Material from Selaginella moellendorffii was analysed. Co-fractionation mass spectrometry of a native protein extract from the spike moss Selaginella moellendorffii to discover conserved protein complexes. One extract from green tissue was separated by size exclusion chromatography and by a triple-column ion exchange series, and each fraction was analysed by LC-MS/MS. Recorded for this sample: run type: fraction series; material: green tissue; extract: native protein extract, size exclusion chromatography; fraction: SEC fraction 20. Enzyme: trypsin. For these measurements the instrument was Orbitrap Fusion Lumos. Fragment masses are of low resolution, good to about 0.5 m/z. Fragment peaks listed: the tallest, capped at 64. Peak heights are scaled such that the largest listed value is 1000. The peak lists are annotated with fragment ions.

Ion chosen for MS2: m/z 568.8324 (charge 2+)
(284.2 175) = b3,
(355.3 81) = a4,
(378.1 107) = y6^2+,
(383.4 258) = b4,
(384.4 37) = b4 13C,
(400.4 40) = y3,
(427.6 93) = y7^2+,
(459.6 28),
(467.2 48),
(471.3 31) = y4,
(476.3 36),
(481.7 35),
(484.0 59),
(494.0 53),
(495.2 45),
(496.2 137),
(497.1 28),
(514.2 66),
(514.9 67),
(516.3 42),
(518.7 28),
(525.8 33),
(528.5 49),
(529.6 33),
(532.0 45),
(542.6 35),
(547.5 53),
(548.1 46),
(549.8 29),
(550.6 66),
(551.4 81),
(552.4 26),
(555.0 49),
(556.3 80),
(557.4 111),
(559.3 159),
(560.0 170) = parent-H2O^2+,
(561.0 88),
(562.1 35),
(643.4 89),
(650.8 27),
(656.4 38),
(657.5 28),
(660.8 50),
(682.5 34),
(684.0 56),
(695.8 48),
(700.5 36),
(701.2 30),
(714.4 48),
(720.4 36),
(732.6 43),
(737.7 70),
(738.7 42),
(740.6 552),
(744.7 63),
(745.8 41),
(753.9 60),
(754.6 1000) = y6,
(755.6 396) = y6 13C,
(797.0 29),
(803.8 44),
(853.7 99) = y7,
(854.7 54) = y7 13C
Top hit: GLIVPWAPQR
How sure: 98%
Other possibilities: none
Modified residues: none
Molecular formula: C54H85N15O12
Monoisotopic mass: 1135.6502 Da
Precursor mass error: +0.0 ppm
Bond coverage: 4 of 9